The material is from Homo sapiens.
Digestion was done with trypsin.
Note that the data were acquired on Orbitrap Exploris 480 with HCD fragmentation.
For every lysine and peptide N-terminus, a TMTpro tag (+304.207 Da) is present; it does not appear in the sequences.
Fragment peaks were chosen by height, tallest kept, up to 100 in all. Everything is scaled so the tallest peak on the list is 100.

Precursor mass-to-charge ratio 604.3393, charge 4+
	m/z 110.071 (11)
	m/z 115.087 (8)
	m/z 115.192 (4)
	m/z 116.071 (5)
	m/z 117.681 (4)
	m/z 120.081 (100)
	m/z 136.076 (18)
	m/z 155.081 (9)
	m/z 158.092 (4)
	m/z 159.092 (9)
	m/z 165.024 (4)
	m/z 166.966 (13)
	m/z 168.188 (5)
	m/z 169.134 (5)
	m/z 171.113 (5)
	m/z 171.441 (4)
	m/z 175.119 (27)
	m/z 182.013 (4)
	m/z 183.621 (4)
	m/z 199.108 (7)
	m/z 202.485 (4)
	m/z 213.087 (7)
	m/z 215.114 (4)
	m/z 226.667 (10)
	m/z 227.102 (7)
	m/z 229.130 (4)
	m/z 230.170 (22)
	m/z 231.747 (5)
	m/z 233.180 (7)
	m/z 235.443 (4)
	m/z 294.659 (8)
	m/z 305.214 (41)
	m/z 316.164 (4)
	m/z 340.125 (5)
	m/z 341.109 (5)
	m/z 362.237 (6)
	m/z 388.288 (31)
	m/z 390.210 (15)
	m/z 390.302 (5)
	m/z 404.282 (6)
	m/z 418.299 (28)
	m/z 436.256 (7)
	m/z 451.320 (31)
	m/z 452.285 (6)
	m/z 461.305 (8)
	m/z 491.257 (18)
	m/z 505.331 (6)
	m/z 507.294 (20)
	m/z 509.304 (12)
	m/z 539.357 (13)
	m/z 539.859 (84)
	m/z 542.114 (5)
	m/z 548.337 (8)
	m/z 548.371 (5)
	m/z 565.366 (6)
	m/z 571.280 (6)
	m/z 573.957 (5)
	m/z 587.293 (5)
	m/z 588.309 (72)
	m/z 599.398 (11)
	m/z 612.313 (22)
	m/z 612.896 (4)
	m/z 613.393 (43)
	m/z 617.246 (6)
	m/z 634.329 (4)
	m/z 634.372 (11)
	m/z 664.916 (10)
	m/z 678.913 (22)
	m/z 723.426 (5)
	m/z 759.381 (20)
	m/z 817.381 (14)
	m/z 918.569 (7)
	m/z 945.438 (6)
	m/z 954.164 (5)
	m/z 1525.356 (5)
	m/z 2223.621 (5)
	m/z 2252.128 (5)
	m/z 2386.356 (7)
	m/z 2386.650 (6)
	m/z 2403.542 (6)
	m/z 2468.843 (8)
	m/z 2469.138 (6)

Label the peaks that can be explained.
y1 +R (175.119), y4 +GTG (390.210), y5 +T (491.257), y6 +P (588.309), y6^2 (294.659), y9 +GGD (817.381), y10 +Q (945.438), b1 +I (418.299), b4^2 +IKD (539.859), b5^2 +F (613.393), b6^2 +M (678.913), y1-NH3 (158.092), y2-NH3 (215.114), y3-NH3 (316.164), y6-NH3 (571.280), a1 (390.302), internal PT-CO (171.113), internal PT (199.108), internal DP (213.087), internal KD (548.337), immonium F (120.081), intact tag (305.214)

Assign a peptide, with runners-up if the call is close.
IIKDFMIQGGDPTGTGR (near certain)

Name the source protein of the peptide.
Peptidyl-prolyl cis-trans isomerase-like 1 (PPIL1, Q9Y3C6), residues 56 to 72.

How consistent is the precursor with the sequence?
m/z (calc) = 604.3394; error = -0.2 ppm.

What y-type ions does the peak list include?
y1, y4, y5, y6, y9 and y10.